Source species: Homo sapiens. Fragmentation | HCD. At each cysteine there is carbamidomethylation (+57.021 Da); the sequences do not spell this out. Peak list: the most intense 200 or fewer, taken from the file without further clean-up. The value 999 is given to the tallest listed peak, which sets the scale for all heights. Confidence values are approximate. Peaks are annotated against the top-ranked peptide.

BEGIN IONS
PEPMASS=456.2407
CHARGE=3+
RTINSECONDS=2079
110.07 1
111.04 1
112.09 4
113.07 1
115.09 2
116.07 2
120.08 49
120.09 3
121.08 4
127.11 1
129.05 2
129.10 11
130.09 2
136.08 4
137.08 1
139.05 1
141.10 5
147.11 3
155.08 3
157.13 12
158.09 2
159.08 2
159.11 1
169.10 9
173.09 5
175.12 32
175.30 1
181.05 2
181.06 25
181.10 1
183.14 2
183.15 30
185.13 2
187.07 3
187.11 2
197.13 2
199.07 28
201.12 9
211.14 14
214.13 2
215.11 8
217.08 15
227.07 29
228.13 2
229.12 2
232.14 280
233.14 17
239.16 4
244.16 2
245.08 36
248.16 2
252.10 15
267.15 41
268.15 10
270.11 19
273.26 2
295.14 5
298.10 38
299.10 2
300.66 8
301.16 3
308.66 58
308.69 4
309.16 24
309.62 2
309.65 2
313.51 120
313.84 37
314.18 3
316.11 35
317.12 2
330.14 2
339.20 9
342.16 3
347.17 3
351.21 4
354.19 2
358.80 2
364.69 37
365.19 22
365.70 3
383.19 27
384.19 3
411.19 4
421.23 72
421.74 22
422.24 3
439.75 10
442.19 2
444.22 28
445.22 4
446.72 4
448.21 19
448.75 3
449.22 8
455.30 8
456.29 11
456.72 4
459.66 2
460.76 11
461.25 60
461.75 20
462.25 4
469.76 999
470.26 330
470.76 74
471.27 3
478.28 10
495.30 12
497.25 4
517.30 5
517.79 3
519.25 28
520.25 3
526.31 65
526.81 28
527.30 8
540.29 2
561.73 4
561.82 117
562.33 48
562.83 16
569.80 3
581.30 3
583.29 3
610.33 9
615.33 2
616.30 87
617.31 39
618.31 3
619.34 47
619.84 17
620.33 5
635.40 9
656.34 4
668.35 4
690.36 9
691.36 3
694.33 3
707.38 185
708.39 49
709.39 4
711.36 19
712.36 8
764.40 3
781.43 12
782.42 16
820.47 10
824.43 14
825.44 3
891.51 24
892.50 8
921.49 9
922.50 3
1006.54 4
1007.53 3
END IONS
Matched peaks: 112.09 is immonium R-17, 157.13 is AL-28 internal, 158.09 is y1-17, 159.08 is DA-28 internal, 175.12 is y1, 183.15 is LP-28 internal, 185.13 is AL internal, 187.07 is DA internal, 211.14 is LP internal, 214.13 is y2-18, 215.11 is y2-17, 217.08 is a2, 227.07 is b2-18, 232.14 is y2, 233.14 is y2 13C, 245.08 is b2, 270.11 is PDG internal, 298.10 is b3-18, 299.10 is b3-18 13C, 300.66 is y5^2+, 301.16 is y5^2+ 13C, 316.11 is b3, 317.12 is b3 13C, 330.14 is y3-17, 339.20 is PLQ internal, 347.17 is y3, 351.21 is y9^3+, 364.69 is y6^2+, 411.19 is b4-18, 421.23 is y7^2+, 421.74 is y7^2+ 13C, 422.24 is y7^2+ 13C2, 444.22 is y4, 445.22 is y4 13C, 460.76 is y8-18^2+, 461.25 is y8-17^2+, 461.75 is y8-17^2+ 13C, 462.25 is y8-17^2+ 13C2, 469.76 is y8^2+, 470.26 is y8^2+ 13C, 470.76 is y8^2+ 13C2, 471.27 is y8^2+ 13C3, 495.30 is PLQR internal, 497.25 is QRPD internal, 517.30 is y9-18^2+, 517.79 is y9-17^2+, 526.31 is y9^2+, 526.81 is y9^2+ 13C, 527.30 is y9^2+ 13C2, 561.82 is y10^2+, 562.33 is y10^2+ 13C, 562.83 is y10^2+ 13C2, 583.29 is y5-17, 610.33 is y11-18^2+, 619.34 is y11^2+, 619.84 is y11^2+ 13C, 620.33 is y11^2+ 13C2, 707.38 is PLQRPD internal, 708.39 is PLQRPD internal 13C, 709.39 is PLQRPD internal 13C2, 711.36 is y6-17, 712.36 is y6-17 13C, 824.43 is y7-17, 825.44 is y7-17 13C, 921.49 is y8-17, 922.50 is y8-17 13C
Assignment: EDALPLQRPDGR [near certain, 99%]
PTMs: none | Calculated mass: 1365.7001 Da | Mass error: +0.1 ppm | Intensity explained: 76% | Taxon: Homo sapiens | Observed mass: 1365.700 Da | Residues the ladder does not order: none